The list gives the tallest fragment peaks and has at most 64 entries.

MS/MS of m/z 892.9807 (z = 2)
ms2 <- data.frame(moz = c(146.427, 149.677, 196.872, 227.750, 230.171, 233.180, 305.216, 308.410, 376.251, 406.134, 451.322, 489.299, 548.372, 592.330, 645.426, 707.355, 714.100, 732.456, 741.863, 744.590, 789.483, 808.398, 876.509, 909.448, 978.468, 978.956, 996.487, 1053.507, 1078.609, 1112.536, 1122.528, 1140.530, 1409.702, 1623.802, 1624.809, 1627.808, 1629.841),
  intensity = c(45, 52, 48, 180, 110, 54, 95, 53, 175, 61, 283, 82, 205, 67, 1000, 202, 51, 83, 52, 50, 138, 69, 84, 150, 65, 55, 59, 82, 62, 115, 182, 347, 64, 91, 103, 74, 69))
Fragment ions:
intact tag: 305.22
b1: 376.25
y1: 451.32
y2: 548.37
b3: 592.33
y3: 645.43
b4: 707.36
y4: 732.46
y5: 789.48
b5: 808.40
y6: 876.51
b6: 909.45
b7-H2O: 978.47
b7: 996.49
b8: 1053.51
y8: 1078.61
a9: 1112.54
b9-H2O: 1122.53
b9: 1140.53
y11: 1409.70
Best match: (+304.21)-ASEDTTSGSPPK(+304.21)
Confidence: 99%
Alternatives: none
PTMs: a TMTpro tag on the N-terminus and a TMTpro tag on K12; Elemental formula: C63[13C]14H127N15[15N]4O28; Monoisotopic mass: 1783.9449 Da; Error: +1.1 ppm; Share of listed intensity explained: 74%; Species: Homo sapiens; Observed mass: 1783.947 Da; Residues the ladder does not order: S2-E3

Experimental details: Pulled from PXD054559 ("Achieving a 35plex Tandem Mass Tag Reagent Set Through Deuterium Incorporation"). Sample origin: Homo sapiens. Protein digestion was performed with trypsin. The fragmentation method was HCD.